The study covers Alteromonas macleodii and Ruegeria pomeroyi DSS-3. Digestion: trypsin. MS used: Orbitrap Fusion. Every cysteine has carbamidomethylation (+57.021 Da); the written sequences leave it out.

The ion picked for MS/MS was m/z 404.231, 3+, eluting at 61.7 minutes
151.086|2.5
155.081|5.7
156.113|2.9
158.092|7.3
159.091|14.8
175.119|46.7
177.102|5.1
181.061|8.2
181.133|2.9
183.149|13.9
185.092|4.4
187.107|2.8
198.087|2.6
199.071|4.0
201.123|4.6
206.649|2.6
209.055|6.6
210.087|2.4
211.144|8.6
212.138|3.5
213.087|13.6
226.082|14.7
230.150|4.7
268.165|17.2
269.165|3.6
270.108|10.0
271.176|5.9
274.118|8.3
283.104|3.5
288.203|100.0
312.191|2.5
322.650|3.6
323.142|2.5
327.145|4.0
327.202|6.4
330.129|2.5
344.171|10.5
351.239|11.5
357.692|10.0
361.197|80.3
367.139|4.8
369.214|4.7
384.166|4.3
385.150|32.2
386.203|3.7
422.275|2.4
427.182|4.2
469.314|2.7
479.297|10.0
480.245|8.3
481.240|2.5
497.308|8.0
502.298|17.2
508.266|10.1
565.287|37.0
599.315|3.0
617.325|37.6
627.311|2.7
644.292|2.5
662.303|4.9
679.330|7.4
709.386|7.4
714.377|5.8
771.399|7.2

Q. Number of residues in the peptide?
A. Residue count: 11.

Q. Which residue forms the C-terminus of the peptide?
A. R, that is, arginine.

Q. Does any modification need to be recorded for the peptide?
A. Nope.

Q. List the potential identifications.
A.
  KTPLGPDVDLR, probability 99%

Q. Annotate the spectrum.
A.
| m/z | ion |
|---|---|
| 155.081 | int. GP |
| 158.092 | y1-NH3 |
| 175.119 | y1 |
| 183.149 | int. PL-CO |
| 185.092 | int. PD-CO |
| 211.144 | int. PL |
| 212.138 | b2-H2O |
| 213.087 | int. PD |
| 230.150 | b2 |
| 268.165 | int. PLG |
| 270.108 | int. GPD |
| 271.176 | y2-NH3 |
| 288.203 | y2 |
| 312.191 | int. TPL |
| 327.202 | b3 |
| 330.129 | int. DVD |
| 357.692 | y6++ |
| 369.214 | int. TPLG |
| 386.203 | y7++ |
| 422.275 | b4-H2O |
| 427.182 | int. PDVD |
| 469.314 | a5 |
| 479.297 | b5-H2O |
| 480.245 | int. PLGPD |
| 497.308 | b5 |
| 502.298 | y4 |
| 599.315 | y5-H2O |
| 617.325 | y5 |
| 709.386 | b7 |
| 714.377 | y6 |
| 771.399 | y7 |